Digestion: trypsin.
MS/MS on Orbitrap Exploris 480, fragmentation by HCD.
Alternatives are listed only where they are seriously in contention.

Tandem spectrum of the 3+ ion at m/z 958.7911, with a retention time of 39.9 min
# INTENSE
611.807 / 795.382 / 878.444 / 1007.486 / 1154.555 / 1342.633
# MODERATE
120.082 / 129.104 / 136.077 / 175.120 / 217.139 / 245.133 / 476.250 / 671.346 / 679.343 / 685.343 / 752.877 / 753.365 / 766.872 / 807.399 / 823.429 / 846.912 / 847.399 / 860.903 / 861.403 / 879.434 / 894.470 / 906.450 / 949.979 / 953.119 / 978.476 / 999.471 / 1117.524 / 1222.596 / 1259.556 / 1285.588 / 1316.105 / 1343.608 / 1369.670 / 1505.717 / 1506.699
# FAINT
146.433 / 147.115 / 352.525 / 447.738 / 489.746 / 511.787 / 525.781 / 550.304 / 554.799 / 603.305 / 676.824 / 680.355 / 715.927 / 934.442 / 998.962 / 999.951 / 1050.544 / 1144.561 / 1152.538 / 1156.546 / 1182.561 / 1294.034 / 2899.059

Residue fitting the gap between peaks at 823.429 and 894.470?
Gap: 71.041 | Match: alanine (A) | Residue mass: 71.037

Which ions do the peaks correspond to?
b12 2+ (611.807), b15 2+ (795.382), y7 (878.444), y9 (1154.555), y11 (1342.633), y8 (1007.486), b13 2+ (685.343), b9 2+ (476.250), a2 (217.139), b7 (823.429), b14 2+ (766.872), y7-NH3 (861.403), y1 (175.120), b2 (245.133), immonium F (120.082), y6 (807.399), b18 2+ 13C (999.471), b12 (1222.596), b16 2+ (860.903), y10 (1285.588), b8 (894.470), y5 (679.343), precursor-NH3 3+ (953.119), immonium Y (136.077), b13 (1369.670), y4 (550.304), b17 2+ (934.442), b10 2+ (525.781), b13-NH3 2+ (676.824), b8 2+ (447.738), b10 (1050.544), b18 2+ (998.962), b12-NH3 2+ (603.305)

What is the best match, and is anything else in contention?
MIIGRDHAGVGDFYGMFEAQEIFDR
Match confidence: 0.99

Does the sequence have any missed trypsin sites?
Uncut after R5; total 1.

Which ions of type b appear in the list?
b2, b7, b8, b9, b10, b12, b13, b14, b15, b16, b17 and b18.